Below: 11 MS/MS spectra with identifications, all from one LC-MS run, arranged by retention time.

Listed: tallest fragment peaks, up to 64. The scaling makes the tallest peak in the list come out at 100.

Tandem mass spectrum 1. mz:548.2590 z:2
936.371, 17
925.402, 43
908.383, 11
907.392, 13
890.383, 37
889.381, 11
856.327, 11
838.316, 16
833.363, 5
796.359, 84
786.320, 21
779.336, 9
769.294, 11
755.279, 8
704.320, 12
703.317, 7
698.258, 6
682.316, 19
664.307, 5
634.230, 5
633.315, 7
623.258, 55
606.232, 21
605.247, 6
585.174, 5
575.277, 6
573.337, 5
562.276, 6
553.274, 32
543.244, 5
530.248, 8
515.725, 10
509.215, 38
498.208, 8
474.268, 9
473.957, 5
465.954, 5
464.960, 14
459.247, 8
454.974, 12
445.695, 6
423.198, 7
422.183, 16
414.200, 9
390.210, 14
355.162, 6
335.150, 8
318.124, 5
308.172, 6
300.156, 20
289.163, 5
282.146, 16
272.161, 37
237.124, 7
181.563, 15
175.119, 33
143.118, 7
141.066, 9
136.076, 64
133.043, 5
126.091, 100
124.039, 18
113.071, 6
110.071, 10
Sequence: K(+42.01)ENEYTNR
Probability: 98%
Calculated mass: 1094.4993 Da; Cleavages seen: 7 of 7; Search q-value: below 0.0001; Organism: Saccharomyces cerevisiae
Peak assignments:
936.371, 17 <?>
925.402, 43 <y(7)>
908.383, 11 <y(7)-NH3>
907.392, 13 <y(7)-H2O>
890.383, 37 <?>
889.381, 11 <?>
856.327, 11 <?>
838.316, 16 <?>
833.363, 5 <?>
796.359, 84 <y(6)>
786.320, 21 <?>
779.336, 9 <y(6)-NH3>
769.294, 11 <?>
755.279, 8 <?>
704.320, 12 <?>
703.317, 7 <?>
698.258, 6 <?>
682.316, 19 <y(5)>
664.307, 5 <y(5)-H2O>
634.230, 5 <?>
633.315, 7 <?>
623.258, 55 <?>
606.232, 21 <?>
605.247, 6 <?>
585.174, 5 <?>
575.277, 6 <?>
573.337, 5 <?>
562.276, 6 <?>
553.274, 32 <y(4)>
543.244, 5 <b(4)>
530.248, 8 <?>
515.725, 10 <?>
509.215, 38 <?>
498.208, 8 <?>
474.268, 9 <?>
473.957, 5 <?>
465.954, 5 <?>
464.960, 14 <?>
459.247, 8 <?>
454.974, 12 <?>
445.695, 6 <?>
423.198, 7 <?>
422.183, 16 <?>
414.200, 9 <b(3)>
390.210, 14 <y(3)>
355.162, 6 <?>
335.150, 8 <?>
318.124, 5 <?>
308.172, 6 <?>
300.156, 20 <b(2)>
289.163, 5 <y(2)>
282.146, 16 <b(2)-H2O>
272.161, 37 <a(2)>
237.124, 7 <?>
181.563, 15 <?>
175.119, 33 <y(1)>
143.118, 7 <a(1)>
141.066, 9 <?>
136.076, 64 <imm. Y>
133.043, 5 <?>
126.091, 100 <imm. K(ac)-NH3>
124.039, 18 <?>
113.071, 6 <?>
110.071, 10 <?>

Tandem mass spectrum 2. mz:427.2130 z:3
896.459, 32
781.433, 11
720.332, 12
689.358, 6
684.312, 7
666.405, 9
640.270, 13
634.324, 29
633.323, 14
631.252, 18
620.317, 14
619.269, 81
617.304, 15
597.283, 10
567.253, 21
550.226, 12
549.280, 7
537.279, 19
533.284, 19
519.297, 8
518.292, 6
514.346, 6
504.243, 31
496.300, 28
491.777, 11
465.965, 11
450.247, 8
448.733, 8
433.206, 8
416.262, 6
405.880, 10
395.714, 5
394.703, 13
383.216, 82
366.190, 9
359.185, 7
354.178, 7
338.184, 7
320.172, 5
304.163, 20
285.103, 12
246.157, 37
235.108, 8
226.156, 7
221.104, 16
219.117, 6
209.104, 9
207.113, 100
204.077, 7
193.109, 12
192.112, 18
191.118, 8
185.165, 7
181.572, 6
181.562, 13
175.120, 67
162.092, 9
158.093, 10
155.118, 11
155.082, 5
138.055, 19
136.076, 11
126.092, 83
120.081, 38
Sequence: HM(+15.99)VDDK(+42.01)IHAR
Probability: 99%
Calculated mass: 1278.6139 Da; Cleavages seen: 8 of 9; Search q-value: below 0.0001; Organism: Saccharomyces cerevisiae
Peak assignments:
896.459, 32 <y(7)>
781.433, 11 <y(6)>
720.332, 12 <b(6)-CH4SO>
689.358, 6 <?>
684.312, 7 <?>
666.405, 9 <y(5)>
640.270, 13 <?>
634.324, 29 <?>
633.323, 14 <?>
631.252, 18 <?>
620.317, 14 <?>
619.269, 81 <?>
617.304, 15 <?>
597.283, 10 <?>
567.253, 21 <?>
550.226, 12 <b(5)-CH4SO>
549.280, 7 <?>
537.279, 19 <?>
533.284, 19 <?>
519.297, 8 <?>
518.292, 6 <?>
514.346, 6 <?>
504.243, 31 <?>
496.300, 28 <y(4)>
491.777, 11 <?>
465.965, 11 <?>
450.247, 8 <?>
448.733, 8 <y(7) 2+>
433.206, 8 <?>
416.262, 6 <?>
405.880, 10 <precursor-CH4SO 3+>
395.714, 5 <?>
394.703, 13 <?>
383.216, 82 <y(3)>
366.190, 9 <y(3)-NH3>
359.185, 7 <?>
354.178, 7 <?>
338.184, 7 <?>
320.172, 5 <b(3)-CH4SO>
304.163, 20 <?>
285.103, 12 <b(2)>
246.157, 37 <y(2)>
235.108, 8 <?>
226.156, 7 <?>
221.104, 16 <b(2)-CH4SO>
219.117, 6 <?>
209.104, 9 <?>
207.113, 100 <?>
204.077, 7 <?>
193.109, 12 <?>
192.112, 18 <y(3) 2+>
191.118, 8 <?>
185.165, 7 <?>
181.572, 6 <?>
181.562, 13 <?>
175.120, 67 <y(1)>
162.092, 9 <?>
158.093, 10 <y(1)-NH3>
155.118, 11 <?>
155.082, 5 <?>
138.055, 19 <?>
136.076, 11 <?>
126.092, 83 <imm. K(ac)-NH3>
120.081, 38 <?>

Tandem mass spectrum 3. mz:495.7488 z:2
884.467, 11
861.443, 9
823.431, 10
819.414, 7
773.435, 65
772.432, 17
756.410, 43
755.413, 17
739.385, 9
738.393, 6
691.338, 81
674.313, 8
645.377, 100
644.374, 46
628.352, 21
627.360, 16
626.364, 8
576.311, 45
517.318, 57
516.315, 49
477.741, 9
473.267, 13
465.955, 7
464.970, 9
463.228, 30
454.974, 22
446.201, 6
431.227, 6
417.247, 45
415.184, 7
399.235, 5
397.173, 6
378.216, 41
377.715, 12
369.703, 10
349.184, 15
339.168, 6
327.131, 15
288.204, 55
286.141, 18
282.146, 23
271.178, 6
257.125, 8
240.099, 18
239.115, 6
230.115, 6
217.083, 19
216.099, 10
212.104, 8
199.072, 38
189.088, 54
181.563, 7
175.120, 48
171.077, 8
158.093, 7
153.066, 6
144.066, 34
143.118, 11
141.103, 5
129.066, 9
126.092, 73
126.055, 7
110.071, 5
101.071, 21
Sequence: (+42.01)-SK(+42.01)DLNSSR
Probability: 99%
Calculated mass: 989.4778 Da; Cleavages seen: 6 of 7; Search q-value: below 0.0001; Organism: Saccharomyces cerevisiae
Peak assignments:
884.467, 11 <?>
861.443, 9 <y(7)>
823.431, 10 <?>
819.414, 7 <?>
773.435, 65 <?>
772.432, 17 <?>
756.410, 43 <?>
755.413, 17 <?>
739.385, 9 <?>
738.393, 6 <?>
691.338, 81 <y(6)>
674.313, 8 <y(6)-NH3>
645.377, 100 <?>
644.374, 46 <?>
628.352, 21 <?>
627.360, 16 <?>
626.364, 8 <?>
576.311, 45 <y(5)>
517.318, 57 <?>
516.315, 49 <?>
477.741, 9 <?>
473.267, 13 <?>
465.955, 7 <?>
464.970, 9 <?>
463.228, 30 <y(4)>
454.974, 22 <?>
446.201, 6 <y(4)-NH3>
431.227, 6 <y(7) 2+>
417.247, 45 <?>
415.184, 7 <b(3)>
399.235, 5 <?>
397.173, 6 <b(3)-H2O>
378.216, 41 <?>
377.715, 12 <?>
369.703, 10 <?>
349.184, 15 <y(3)>
339.168, 6 <?>
327.131, 15 <?>
288.204, 55 <?>
286.141, 18 <?>
282.146, 23 <b(2)-H2O>
271.178, 6 <?>
257.125, 8 <?>
240.099, 18 <?>
239.115, 6 <?>
230.115, 6 <?>
217.083, 19 <?>
216.099, 10 <?>
212.104, 8 <?>
199.072, 38 <?>
189.088, 54 <?>
181.563, 7 <?>
175.120, 48 <y(1)>
171.077, 8 <?>
158.093, 7 <y(1)-NH3>
153.066, 6 <?>
144.066, 34 <?>
143.118, 11 <imm. K(ac)>
141.103, 5 <?>
129.066, 9 <?>
126.092, 73 <imm. K(ac)-NH3>
126.055, 7 <?>
110.071, 5 <?>
101.071, 21 <?>
Further peaks fit a co-eluting peptide: DTQQVELR, 2+, precursor 494.76. Ions: b(2) 217.083, y(2) 288.204, y(3) 417.247, y(4) 516.315, y(5) 644.374, y(6) 772.432

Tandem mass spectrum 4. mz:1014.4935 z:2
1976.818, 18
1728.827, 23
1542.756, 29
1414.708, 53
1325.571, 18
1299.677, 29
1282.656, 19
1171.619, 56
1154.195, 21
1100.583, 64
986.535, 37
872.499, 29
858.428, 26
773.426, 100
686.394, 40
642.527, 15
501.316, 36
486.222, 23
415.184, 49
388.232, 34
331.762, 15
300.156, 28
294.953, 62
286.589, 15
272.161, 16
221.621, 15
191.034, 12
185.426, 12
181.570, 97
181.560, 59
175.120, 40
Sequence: K(+42.01)EDAQDQANNVSGQINVR
Probability: 90%
Alternative assignments: (+42.01)-KEDAQDQANNVSGQINVR 5%
Same sequence; the site is what is uncertain.
Calculated mass: 2026.9668 Da; Cleavages seen: 14 of 17; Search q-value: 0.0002; Organism: Saccharomyces cerevisiae
Peak assignments for the first candidate:
1976.818, 18 <?>
1728.827, 23 <y(16)>
1542.756, 29 <y(14)>
1414.708, 53 <y(13)>
1325.571, 18 <b(12)-NH3>
1299.677, 29 <y(12)>
1282.656, 19 <y(12)-NH3>
1171.619, 56 <y(11)>
1154.195, 21 <?>
1100.583, 64 <y(10)>
986.535, 37 <y(9)>
872.499, 29 <y(8)>
858.428, 26 <?>
773.426, 100 <y(7)>
686.394, 40 <y(6)>
642.527, 15 <?>
501.316, 36 <y(4)>
486.222, 23 <b(4)>
415.184, 49 <b(3)>
388.232, 34 <y(3)>
331.762, 15 <?>
300.156, 28 <b(2)>
294.953, 62 <?>
286.589, 15 <?>
272.161, 16 <a(2)>
221.621, 15 <?>
191.034, 12 <?>
185.426, 12 <?>
181.570, 97 <?>
181.560, 59 <?>
175.120, 40 <y(1)>

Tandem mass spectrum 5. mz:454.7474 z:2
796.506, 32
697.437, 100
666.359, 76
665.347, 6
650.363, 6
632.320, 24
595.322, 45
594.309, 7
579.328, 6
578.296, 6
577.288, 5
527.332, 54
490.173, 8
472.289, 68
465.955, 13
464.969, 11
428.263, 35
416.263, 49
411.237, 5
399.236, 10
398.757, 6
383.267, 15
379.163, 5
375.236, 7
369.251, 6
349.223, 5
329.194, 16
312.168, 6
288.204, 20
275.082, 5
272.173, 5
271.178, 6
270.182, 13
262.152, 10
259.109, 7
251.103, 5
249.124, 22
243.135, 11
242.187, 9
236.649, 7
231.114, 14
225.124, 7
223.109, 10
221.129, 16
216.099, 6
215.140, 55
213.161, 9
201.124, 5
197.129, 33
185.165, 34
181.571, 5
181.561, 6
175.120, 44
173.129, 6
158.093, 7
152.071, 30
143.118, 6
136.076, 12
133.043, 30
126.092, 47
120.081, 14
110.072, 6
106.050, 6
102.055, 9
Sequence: LTDFGLSR
Probability: 95%
Calculated mass: 907.4763 Da; Cleavages seen: 5 of 7; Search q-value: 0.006; Organism: Saccharomyces cerevisiae
Peak assignments:
796.506, 32 <?>
697.437, 100 <?>
666.359, 76 <?>
665.347, 6 <?>
650.363, 6 <?>
632.320, 24 <?>
595.322, 45 <?>
594.309, 7 <?>
579.328, 6 <y(5)>
578.296, 6 <?>
577.288, 5 <?>
527.332, 54 <?>
490.173, 8 <?>
472.289, 68 <?>
465.955, 13 <?>
464.969, 11 <?>
428.263, 35 <?>
416.263, 49 <?>
411.237, 5 <?>
399.236, 10 <?>
398.757, 6 <?>
383.267, 15 <?>
379.163, 5 <?>
375.236, 7 <y(3)>
369.251, 6 <?>
349.223, 5 <?>
329.194, 16 <?>
312.168, 6 <?>
288.204, 20 <?>
275.082, 5 <?>
272.173, 5 <?>
271.178, 6 <?>
270.182, 13 <?>
262.152, 10 <y(2)>
259.109, 7 <?>
251.103, 5 <?>
249.124, 22 <?>
243.135, 11 <?>
242.187, 9 <?>
236.649, 7 <?>
231.114, 14 <?>
225.124, 7 <?>
223.109, 10 <?>
221.129, 16 <?>
216.099, 6 <?>
215.140, 55 <b(2)>
213.161, 9 <?>
201.124, 5 <?>
197.129, 33 <b(2)-H2O>
185.165, 34 <?>
181.571, 5 <?>
181.561, 6 <?>
175.120, 44 <y(1)>
173.129, 6 <?>
158.093, 7 <y(1)-NH3>
152.071, 30 <?>
143.118, 6 <?>
136.076, 12 <?>
133.043, 30 <?>
126.092, 47 <?>
120.081, 14 <imm. F>
110.072, 6 <?>
106.050, 6 <?>
102.055, 9 <?>

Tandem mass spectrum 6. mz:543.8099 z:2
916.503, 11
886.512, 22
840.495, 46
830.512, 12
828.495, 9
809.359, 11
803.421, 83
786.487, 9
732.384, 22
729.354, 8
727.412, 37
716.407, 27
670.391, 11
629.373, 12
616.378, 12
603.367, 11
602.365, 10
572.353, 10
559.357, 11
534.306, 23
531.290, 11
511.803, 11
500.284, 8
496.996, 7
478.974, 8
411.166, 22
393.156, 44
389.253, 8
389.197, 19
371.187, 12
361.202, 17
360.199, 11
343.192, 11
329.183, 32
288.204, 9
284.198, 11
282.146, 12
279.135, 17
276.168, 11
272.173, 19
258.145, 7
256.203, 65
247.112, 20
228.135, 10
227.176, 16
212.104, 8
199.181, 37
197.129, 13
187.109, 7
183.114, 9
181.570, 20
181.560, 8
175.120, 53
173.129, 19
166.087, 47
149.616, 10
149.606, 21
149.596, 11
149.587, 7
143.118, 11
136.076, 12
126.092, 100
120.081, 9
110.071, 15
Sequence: K(+42.01)IAC(+57.02)LVANR
Probability: 99%
Calculated mass: 1085.6015 Da; Cleavages seen: 6 of 8; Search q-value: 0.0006; Organism: Saccharomyces cerevisiae
Peak assignments:
916.503, 11 <y(8)>
886.512, 22 <?>
840.495, 46 <?>
830.512, 12 <?>
828.495, 9 <?>
809.359, 11 <?>
803.421, 83 <y(7)>
786.487, 9 <?>
732.384, 22 <y(6)>
729.354, 8 <?>
727.412, 37 <b(6)>
716.407, 27 <?>
670.391, 11 <?>
629.373, 12 <?>
616.378, 12 <?>
603.367, 11 <?>
602.365, 10 <?>
572.353, 10 <y(5)>
559.357, 11 <?>
534.306, 23 <?>
531.290, 11 <?>
511.803, 11 <?>
500.284, 8 <?>
496.996, 7 <?>
478.974, 8 <?>
411.166, 22 <?>
393.156, 44 <?>
389.253, 8 <?>
389.197, 19 <?>
371.187, 12 <?>
361.202, 17 <?>
360.199, 11 <y(3)>
343.192, 11 <?>
329.183, 32 <?>
288.204, 9 <?>
284.198, 11 <b(2)>
282.146, 12 <?>
279.135, 17 <?>
276.168, 11 <?>
272.173, 19 <?>
258.145, 7 <?>
256.203, 65 <a(2)>
247.112, 20 <?>
228.135, 10 <?>
227.176, 16 <?>
212.104, 8 <?>
199.181, 37 <?>
197.129, 13 <?>
187.109, 7 <?>
183.114, 9 <?>
181.570, 20 <?>
181.560, 8 <?>
175.120, 53 <y(1)>
173.129, 19 <?>
166.087, 47 <?>
149.616, 10 <?>
149.606, 21 <?>
149.596, 11 <?>
149.587, 7 <?>
143.118, 11 <a(1)>
136.076, 12 <?>
126.092, 100 <imm. K(ac)-NH3>
120.081, 9 <?>
110.071, 15 <?>

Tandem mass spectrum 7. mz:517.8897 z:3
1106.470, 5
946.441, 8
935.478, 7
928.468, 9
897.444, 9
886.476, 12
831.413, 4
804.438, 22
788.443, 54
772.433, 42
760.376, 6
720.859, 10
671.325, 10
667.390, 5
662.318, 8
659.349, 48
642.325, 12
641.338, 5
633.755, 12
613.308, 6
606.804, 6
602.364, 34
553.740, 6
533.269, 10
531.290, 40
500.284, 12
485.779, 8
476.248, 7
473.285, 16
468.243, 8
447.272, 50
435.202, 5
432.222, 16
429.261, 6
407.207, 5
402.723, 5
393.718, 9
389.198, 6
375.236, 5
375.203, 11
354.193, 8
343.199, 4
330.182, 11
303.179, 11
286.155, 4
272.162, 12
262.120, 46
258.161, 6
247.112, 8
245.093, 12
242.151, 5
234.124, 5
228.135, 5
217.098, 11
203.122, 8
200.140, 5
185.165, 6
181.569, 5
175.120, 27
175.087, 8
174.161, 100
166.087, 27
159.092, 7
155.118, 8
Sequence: VWC(+57.02)C(+57.02)DAFHTAER
Probability: 90%
Calculated mass: 1550.6395 Da; Cleavages seen: 9 of 11; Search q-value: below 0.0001; Organism: Saccharomyces cerevisiae
Peak assignments:
1106.470, 5 <y(9)>
946.441, 8 <y(8)>
935.478, 7 <?>
928.468, 9 <?>
897.444, 9 <?>
886.476, 12 <?>
831.413, 4 <y(7)>
804.438, 22 <?>
788.443, 54 <?>
772.433, 42 <?>
760.376, 6 <y(6)>
720.859, 10 <?>
671.325, 10 <?>
667.390, 5 <?>
662.318, 8 <?>
659.349, 48 <?>
642.325, 12 <?>
641.338, 5 <?>
633.755, 12 <y(10) 2+>
613.308, 6 <y(5)>
606.804, 6 <?>
602.364, 34 <?>
553.740, 6 <y(9) 2+>
533.269, 10 <?>
531.290, 40 <?>
500.284, 12 <?>
485.779, 8 <?>
476.248, 7 <y(4)>
473.285, 16 <?>
468.243, 8 <?>
447.272, 50 <?>
435.202, 5 <?>
432.222, 16 <?>
429.261, 6 <?>
407.207, 5 <y(7)-H2O 2+>
402.723, 5 <?>
393.718, 9 <?>
389.198, 6 <?>
375.236, 5 <?>
375.203, 11 <y(3)>
354.193, 8 <?>
343.199, 4 <?>
330.182, 11 <?>
303.179, 11 <?>
286.155, 4 <b(2)>
272.162, 12 <?>
262.120, 46 <?>
258.161, 6 <a(2)>
247.112, 8 <?>
245.093, 12 <?>
242.151, 5 <?>
234.124, 5 <?>
228.135, 5 <?>
217.098, 11 <?>
203.122, 8 <?>
200.140, 5 <?>
185.165, 6 <?>
181.569, 5 <?>
175.120, 27 <y(1)>
175.087, 8 <?>
174.161, 100 <?>
166.087, 27 <?>
159.092, 7 <imm. W>
155.118, 8 <?>

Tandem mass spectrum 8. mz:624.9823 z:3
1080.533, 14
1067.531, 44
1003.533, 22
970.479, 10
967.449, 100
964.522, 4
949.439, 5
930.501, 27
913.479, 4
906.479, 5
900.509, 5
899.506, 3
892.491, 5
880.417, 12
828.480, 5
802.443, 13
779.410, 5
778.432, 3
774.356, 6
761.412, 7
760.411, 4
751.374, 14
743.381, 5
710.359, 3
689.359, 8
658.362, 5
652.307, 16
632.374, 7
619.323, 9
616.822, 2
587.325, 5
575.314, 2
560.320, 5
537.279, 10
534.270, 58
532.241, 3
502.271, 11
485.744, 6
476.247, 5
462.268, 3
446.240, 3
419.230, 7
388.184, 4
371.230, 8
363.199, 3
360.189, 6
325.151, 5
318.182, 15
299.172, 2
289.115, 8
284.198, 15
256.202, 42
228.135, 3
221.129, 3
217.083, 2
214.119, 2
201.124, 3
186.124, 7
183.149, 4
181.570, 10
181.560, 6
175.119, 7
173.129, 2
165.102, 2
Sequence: SSNVTFK(+42.01)PPVTHDM(+15.99)VR
Probability: 90%
Calculated mass: 1871.9200 Da; Cleavages seen: 7 of 15; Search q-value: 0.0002; Organism: Saccharomyces cerevisiae
Peak assignments:
1080.533, 14 <?>
1067.531, 44 <y(9)>
1003.533, 22 <y(9)-CH4SO>
970.479, 10 <y(8)>
967.449, 100 <?>
964.522, 4 <?>
949.439, 5 <?>
930.501, 27 <?>
913.479, 4 <?>
906.479, 5 <y(8)-CH4SO>
900.509, 5 <?>
899.506, 3 <?>
892.491, 5 <?>
880.417, 12 <?>
828.480, 5 <?>
802.443, 13 <?>
779.410, 5 <?>
778.432, 3 <?>
774.356, 6 <y(6)>
761.412, 7 <?>
760.411, 4 <?>
751.374, 14 <?>
743.381, 5 <y(12) 2+>
710.359, 3 <y(6)-CH4SO>
689.359, 8 <?>
658.362, 5 <?>
652.307, 16 <?>
632.374, 7 <?>
619.323, 9 <y(10) 2+>
616.822, 2 <?>
587.325, 5 <y(10)-CH4SO 2+>
575.314, 2 <?>
560.320, 5 <?>
537.279, 10 <?>
534.270, 58 <y(9) 2+>
532.241, 3 <?>
502.271, 11 <y(9)-CH4SO 2+>
485.744, 6 <y(8) 2+>
476.247, 5 <?>
462.268, 3 <?>
446.240, 3 <?>
419.230, 7 <int. TFK(+42.01)>
388.184, 4 <b(4)>
371.230, 8 <?>
363.199, 3 <?>
360.189, 6 <a(4)>
325.151, 5 <?>
318.182, 15 <?>
299.172, 2 <?>
289.115, 8 <b(3)>
284.198, 15 <?>
256.202, 42 <?>
228.135, 3 <?>
221.129, 3 <?>
217.083, 2 <?>
214.119, 2 <?>
201.124, 3 <?>
186.124, 7 <?>
183.149, 4 <?>
181.570, 10 <?>
181.560, 6 <?>
175.119, 7 <y(1)>
173.129, 2 <?>
165.102, 2 <?>

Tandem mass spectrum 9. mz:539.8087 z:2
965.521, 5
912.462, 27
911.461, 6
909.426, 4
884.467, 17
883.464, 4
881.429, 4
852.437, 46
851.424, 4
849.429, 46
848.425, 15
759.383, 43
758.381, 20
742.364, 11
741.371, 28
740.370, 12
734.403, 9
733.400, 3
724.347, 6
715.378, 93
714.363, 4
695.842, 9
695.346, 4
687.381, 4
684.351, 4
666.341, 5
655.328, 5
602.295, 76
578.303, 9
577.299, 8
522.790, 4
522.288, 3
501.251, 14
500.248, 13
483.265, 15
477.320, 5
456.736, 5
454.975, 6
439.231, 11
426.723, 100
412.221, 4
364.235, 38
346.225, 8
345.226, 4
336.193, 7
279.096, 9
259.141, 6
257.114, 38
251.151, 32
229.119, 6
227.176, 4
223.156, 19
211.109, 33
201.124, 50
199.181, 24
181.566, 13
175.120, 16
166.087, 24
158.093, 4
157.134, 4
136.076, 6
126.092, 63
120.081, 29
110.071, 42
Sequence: LLHLYYTR
Probability: 99%
Calculated mass: 1077.5971 Da; Cleavages seen: 6 of 7; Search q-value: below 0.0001; Organism: Saccharomyces cerevisiae
Peak assignments:
965.521, 5 <y(7)>
912.462, 27 <?>
911.461, 6 <?>
909.426, 4 <?>
884.467, 17 <?>
883.464, 4 <?>
881.429, 4 <?>
852.437, 46 <y(6)>
851.424, 4 <?>
849.429, 46 <?>
848.425, 15 <?>
759.383, 43 <?>
758.381, 20 <?>
742.364, 11 <?>
741.371, 28 <?>
740.370, 12 <?>
734.403, 9 <?>
733.400, 3 <?>
724.347, 6 <?>
715.378, 93 <y(5)>
714.363, 4 <?>
695.842, 9 <?>
695.346, 4 <?>
687.381, 4 <?>
684.351, 4 <?>
666.341, 5 <?>
655.328, 5 <?>
602.295, 76 <y(4)>
578.303, 9 <?>
577.299, 8 <?>
522.790, 4 <?>
522.288, 3 <?>
501.251, 14 <?>
500.248, 13 <?>
483.265, 15 <y(7) 2+>
477.320, 5 <b(4)>
456.736, 5 <?>
454.975, 6 <?>
439.231, 11 <y(3)>
426.723, 100 <y(6) 2+>
412.221, 4 <?>
364.235, 38 <b(3)>
346.225, 8 <b(3)-H2O>
345.226, 4 <?>
336.193, 7 <?>
279.096, 9 <?>
259.141, 6 <y(2)-NH3>
257.114, 38 <?>
251.151, 32 <int. LH>
229.119, 6 <?>
227.176, 4 <b(2)>
223.156, 19 <int. LH-CO>
211.109, 33 <?>
201.124, 50 <?>
199.181, 24 <a(2)>
181.566, 13 <?>
175.120, 16 <y(1)>
166.087, 24 <?>
158.093, 4 <y(1)-NH3>
157.134, 4 <?>
136.076, 6 <imm. Y>
126.092, 63 <?>
120.081, 29 <?>
110.071, 42 <imm. H>

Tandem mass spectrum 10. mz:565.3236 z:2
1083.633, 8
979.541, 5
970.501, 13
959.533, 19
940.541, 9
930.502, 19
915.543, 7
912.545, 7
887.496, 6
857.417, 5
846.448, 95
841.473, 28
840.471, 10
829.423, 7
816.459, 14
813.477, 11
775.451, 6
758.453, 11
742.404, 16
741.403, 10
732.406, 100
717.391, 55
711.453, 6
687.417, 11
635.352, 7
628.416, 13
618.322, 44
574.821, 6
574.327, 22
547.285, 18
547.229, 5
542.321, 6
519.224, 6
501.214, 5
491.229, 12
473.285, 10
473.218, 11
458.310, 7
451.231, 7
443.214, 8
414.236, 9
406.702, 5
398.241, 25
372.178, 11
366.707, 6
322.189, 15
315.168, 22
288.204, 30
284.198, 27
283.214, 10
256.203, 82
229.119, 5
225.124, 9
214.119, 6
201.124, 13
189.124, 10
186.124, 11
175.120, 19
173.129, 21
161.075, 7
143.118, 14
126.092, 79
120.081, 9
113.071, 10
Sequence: K(+42.01)LNPALEFR
Probability: 99%
Calculated mass: 1128.6291 Da; Cleavages seen: 7 of 8; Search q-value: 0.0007; Organism: Saccharomyces cerevisiae
Peak assignments:
1083.633, 8 <?>
979.541, 5 <?>
970.501, 13 <?>
959.533, 19 <y(8)>
940.541, 9 <?>
930.502, 19 <?>
915.543, 7 <?>
912.545, 7 <?>
887.496, 6 <?>
857.417, 5 <?>
846.448, 95 <y(7)>
841.473, 28 <?>
840.471, 10 <?>
829.423, 7 <y(7)-NH3>
816.459, 14 <?>
813.477, 11 <?>
775.451, 6 <?>
758.453, 11 <?>
742.404, 16 <?>
741.403, 10 <?>
732.406, 100 <y(6)>
717.391, 55 <?>
711.453, 6 <?>
687.417, 11 <?>
635.352, 7 <y(5)>
628.416, 13 <?>
618.322, 44 <y(5)-NH3>
574.821, 6 <?>
574.327, 22 <?>
547.285, 18 <y(4)-NH3>
547.229, 5 <?>
542.321, 6 <?>
519.224, 6 <?>
501.214, 5 <?>
491.229, 12 <?>
473.285, 10 <?>
473.218, 11 <?>
458.310, 7 <?>
451.231, 7 <y(3)>
443.214, 8 <?>
414.236, 9 <?>
406.702, 5 <?>
398.241, 25 <b(3)>
372.178, 11 <?>
366.707, 6 <y(6) 2+>
322.189, 15 <y(2)>
315.168, 22 <?>
288.204, 30 <?>
284.198, 27 <b(2)>
283.214, 10 <?>
256.203, 82 <a(2)>
229.119, 5 <?>
225.124, 9 <?>
214.119, 6 <?>
201.124, 13 <?>
189.124, 10 <?>
186.124, 11 <?>
175.120, 19 <y(1)>
173.129, 21 <?>
161.075, 7 <?>
143.118, 14 <a(1)>
126.092, 79 <imm. K(ac)-NH3>
120.081, 9 <imm. F>
113.071, 10 <?>

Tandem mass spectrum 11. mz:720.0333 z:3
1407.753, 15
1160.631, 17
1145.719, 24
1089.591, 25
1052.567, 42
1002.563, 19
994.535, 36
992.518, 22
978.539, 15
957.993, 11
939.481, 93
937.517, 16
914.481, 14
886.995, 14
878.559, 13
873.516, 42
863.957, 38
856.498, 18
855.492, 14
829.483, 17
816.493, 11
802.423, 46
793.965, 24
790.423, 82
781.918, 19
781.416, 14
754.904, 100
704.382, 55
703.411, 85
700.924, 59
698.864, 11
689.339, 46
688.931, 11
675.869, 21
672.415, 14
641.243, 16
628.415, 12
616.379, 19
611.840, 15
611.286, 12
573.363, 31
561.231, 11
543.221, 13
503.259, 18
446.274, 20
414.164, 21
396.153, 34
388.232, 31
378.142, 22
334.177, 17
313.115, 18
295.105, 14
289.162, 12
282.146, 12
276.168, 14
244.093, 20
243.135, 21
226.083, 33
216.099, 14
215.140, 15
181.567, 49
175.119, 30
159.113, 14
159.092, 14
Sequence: ENSTFATGGAK(+42.01)IHLWDVNR
Probability: 99%
Calculated mass: 2157.0603 Da; Cleavages seen: 16 of 18; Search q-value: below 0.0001; Organism: Saccharomyces cerevisiae
Peak assignments:
1407.753, 15 <y(12)>
1160.631, 17 <?>
1145.719, 24 <?>
1089.591, 25 <?>
1052.567, 42 <y(8)>
1002.563, 19 <?>
994.535, 36 <?>
992.518, 22 <?>
978.539, 15 <?>
957.993, 11 <y(17) 2+>
939.481, 93 <y(7)>
937.517, 16 <?>
914.481, 14 <y(16) 2+>
886.995, 14 <?>
878.559, 13 <?>
873.516, 42 <?>
863.957, 38 <y(15) 2+>
856.498, 18 <?>
855.492, 14 <?>
829.483, 17 <?>
816.493, 11 <?>
802.423, 46 <y(6)>
793.965, 24 <?>
790.423, 82 <y(14) 2+>
781.918, 19 <y(14)-H2O 2+ isotope>
781.416, 14 <y(14)-H2O 2+>
754.904, 100 <y(13) 2+>
704.382, 55 <y(12) 2+>
703.411, 85 <?>
700.924, 59 <?>
698.864, 11 <?>
689.339, 46 <y(5)>
688.931, 11 <?>
675.869, 21 <y(11) 2+>
672.415, 14 <?>
641.243, 16 <?>
628.415, 12 <?>
616.379, 19 <?>
611.840, 15 <y(9) 2+>
611.286, 12 <?>
573.363, 31 <?>
561.231, 11 <b(5)-H2O>
543.221, 13 <?>
503.259, 18 <y(4)>
446.274, 20 <?>
414.164, 21 <b(4)-H2O>
396.153, 34 <?>
388.232, 31 <y(3)>
378.142, 22 <?>
334.177, 17 <?>
313.115, 18 <b(3)-H2O>
295.105, 14 <?>
289.162, 12 <y(2)>
282.146, 12 <?>
276.168, 14 <?>
244.093, 20 <b(2)>
243.135, 21 <?>
226.083, 33 <b(2)-H2O>
216.099, 14 <a(2)>
215.140, 15 <?>
181.567, 49 <?>
175.119, 30 <y(1)>
159.113, 14 <?>
159.092, 14 <imm. W>

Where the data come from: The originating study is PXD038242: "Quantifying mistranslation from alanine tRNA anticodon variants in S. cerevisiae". This one is from Saccharomyces cerevisiae. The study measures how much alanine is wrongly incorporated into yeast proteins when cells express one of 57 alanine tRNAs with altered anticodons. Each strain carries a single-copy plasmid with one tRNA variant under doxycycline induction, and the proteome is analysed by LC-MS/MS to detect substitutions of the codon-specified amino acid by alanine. Conditions of this sample: material: cells; medium: medium lacking leucine and uracil. The digestion used trypsin. Instrument: Orbitrap Eclipse (fragmentation by HCD).